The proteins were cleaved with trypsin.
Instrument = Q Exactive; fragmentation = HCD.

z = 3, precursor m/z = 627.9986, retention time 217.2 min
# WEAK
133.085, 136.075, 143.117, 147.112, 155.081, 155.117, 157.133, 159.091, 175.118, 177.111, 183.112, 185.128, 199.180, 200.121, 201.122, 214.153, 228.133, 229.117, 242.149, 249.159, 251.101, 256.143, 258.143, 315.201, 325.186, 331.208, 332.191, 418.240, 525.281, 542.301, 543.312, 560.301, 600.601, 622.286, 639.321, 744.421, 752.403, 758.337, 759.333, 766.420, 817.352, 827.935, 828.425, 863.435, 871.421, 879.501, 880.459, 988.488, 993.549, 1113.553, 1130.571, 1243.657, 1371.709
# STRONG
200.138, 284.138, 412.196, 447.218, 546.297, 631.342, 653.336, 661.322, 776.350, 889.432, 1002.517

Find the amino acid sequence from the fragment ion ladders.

With m/z 627.9986 and charge 3+, the precursor has a neutral mass of 1880.974 Da.

y series, C-terminal residue first, counted from water plus a proton (19.018):
y1 175.118: +156.100 = R
y 331.208: +156.090 = a mass that would fit R, or G + V
y 418.240: +87.032 = S
y 546.297: +128.057 = Q
y 661.322: +115.025 = D
y 776.350: +115.028 = D
y 889.432: +113.082 = L/I
y 1002.517: +113.085 = L/I
y 1130.571: +128.054 = Q
y 1243.657: +113.086 = L/I
y 1371.709: +128.052 = Q
From the last y ion to the intact peptide (MH+): 510.27 = a stretch of undetermined residues

b series, reading in from the N-terminus, initial value a proton (1.007):
b2 228.133: +227.126 = a mass that would fit A + R, or L/I + N, or Q + V
b3 325.186: +97.053 = P
b5 639.321: +314.135 = a mass that would fit Q + W
b6 752.403: +113.082 = L/I
b7 880.459: +128.056 = Q
b8 993.549: +113.090 = L/I

The complement of y 1371.709 lies 186.09 from b 325.186: W

Reading, N- to C-terminus: <227.126>PWQLQLLDDQS<156.090>R (unresolved stretches are given as masses). I and L are not distinguished.

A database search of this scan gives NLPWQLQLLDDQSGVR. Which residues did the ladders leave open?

The gap of 227.126 is NL, calculated 227.127.
The gap of 156.090 is GV, calculated 156.090.
Calculated mass 1880.974 Da; observed 1880.974 Da.

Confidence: 99%
What each peak is:
776.350 → y_7
200.138 → a_2
889.432 → y_8
412.196 → PWQ internal
1002.517 → y_9
661.322 → y_6
546.297 → y_5
284.138 → PW internal
653.336 → PWQLQ internal
525.281 → LPWQ internal
228.133 → b_2
766.420 → PWQLQL internal
639.321 → b_5
256.143 → PW-CO internal
175.118 → y_1
880.459 → b_7
827.935 → y_14++
418.240 → y_4
242.149 → QL internal
1243.657 → y_11
331.208 → y_3
1130.571 → y_10
159.091 → Imm-W
993.549 → b_8
752.403 → b_6
863.435 → b_7-NH3
1371.709 → y_12
325.186 → b_3
201.122 → LD-CO internal
229.117 → LD internal
758.337 → y_7-H2O
214.153 → QL-CO internal
871.421 → y_8-H2O
1113.553 → y_10-NH3